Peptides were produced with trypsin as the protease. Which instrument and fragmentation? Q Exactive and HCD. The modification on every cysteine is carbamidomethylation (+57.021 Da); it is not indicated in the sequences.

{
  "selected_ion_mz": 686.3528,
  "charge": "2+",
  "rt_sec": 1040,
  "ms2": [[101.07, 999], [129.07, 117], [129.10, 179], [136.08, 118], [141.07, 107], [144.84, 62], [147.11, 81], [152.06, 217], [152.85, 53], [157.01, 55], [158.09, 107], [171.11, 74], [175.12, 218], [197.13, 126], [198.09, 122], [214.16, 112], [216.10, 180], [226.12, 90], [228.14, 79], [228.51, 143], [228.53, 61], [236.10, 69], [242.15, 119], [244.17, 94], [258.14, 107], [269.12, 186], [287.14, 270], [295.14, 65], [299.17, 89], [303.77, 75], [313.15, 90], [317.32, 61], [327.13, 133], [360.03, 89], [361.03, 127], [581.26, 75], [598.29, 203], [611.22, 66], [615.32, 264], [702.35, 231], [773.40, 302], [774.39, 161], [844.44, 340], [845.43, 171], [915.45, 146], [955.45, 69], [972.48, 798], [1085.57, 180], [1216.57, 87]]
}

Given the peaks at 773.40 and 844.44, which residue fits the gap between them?
The peaks are 71.04 apart, matching alanine (A) with residue mass 71.04.

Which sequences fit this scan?
* ASQIGAAASPQSQR [0.99]

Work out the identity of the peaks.
Imm-Q at 101.07 | internal GA at 129.07 | b2-H2O+ at 141.07 | y1-NH3+ at 158.09 | internal IG at 171.11 | y1+ at 175.12 | internal SQ-H2O at 198.09 | internal QI-CO at 214.16 | internal SQ at 216.10 | internal PQ at 226.12 | internal QI at 242.15 | b3-H2O+ at 269.12 | b3+ at 287.14 | internal SPQ-H2O at 295.14 | internal QIG at 299.17 | internal SPQ at 313.15 | y5-NH3+ at 598.29 | y5+ at 615.32 | y6+ at 702.35 | y7+ at 773.40 | y8+ at 844.44 | y9+ at 915.45 | y10-NH3+ at 955.45 | y10+ at 972.48 | y11+ at 1085.57

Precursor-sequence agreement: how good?
From the calculated m/z, 686.3524, an error of +0.6 ppm follows.

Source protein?
pyridoxal 5'-phosphate synthase (sgll, Q9VHZ5), residues 149 to 162.

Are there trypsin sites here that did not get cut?
No missed sites.